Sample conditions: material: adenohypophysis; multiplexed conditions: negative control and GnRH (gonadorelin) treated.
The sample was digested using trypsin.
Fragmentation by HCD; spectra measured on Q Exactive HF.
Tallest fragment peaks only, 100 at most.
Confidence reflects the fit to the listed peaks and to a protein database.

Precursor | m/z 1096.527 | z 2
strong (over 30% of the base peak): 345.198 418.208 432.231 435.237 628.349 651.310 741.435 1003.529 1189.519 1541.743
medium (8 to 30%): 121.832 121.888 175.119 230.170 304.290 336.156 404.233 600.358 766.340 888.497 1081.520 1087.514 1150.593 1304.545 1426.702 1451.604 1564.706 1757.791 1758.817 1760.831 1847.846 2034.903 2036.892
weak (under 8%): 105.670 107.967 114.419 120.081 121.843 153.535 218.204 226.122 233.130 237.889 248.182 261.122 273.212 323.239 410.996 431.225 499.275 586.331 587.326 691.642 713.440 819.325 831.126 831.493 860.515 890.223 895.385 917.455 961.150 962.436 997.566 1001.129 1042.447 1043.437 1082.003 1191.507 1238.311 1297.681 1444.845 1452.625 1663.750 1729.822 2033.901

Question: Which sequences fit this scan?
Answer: [+229.1629]-DSPVLFDFFEDSEPYR
Posterior probability: 0.99
Close rivals: none close

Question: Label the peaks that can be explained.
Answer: 175.119 (y1), 435.237 (y3), 651.310 (y5), 766.340 (y6), 895.385 (y7), 1042.447 (y8), 1189.519 (y9), 1304.545 (y10), 1451.604 (y11), 1564.706 (y12), 1663.750 (y13), 1760.831 (y14), 1847.846 (y15), 345.198 (b1), 432.231 (b2), 628.349 (b4), 741.435 (b5), 888.497 (b6), 1003.529 (b7), 1150.593 (b8), 1297.681 (b9), 1426.702 (b10), 1541.743 (b11), 1757.791 (b13), 418.208 (y3-NH3), 404.233 (a2), 600.358 (a4), 713.440 (a5), 860.515 (a6), 1729.822 (a13), 1087.514 (prec-H2O^2), 233.130 (int(PY-CO)), 261.122 (int(PY)), 120.081 (F immonium), 230.170 (intact tag)

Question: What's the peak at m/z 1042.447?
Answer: The ion y8 gives the peak at m/z 1042.447; it corresponds to the last 8 residues (FEDSEPYR), charge 1+.

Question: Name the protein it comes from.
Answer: Histidine-rich glycoprotein (Hrgl1, A6JS41), residues 149 to 164; number of other genes with the same peptide: 1.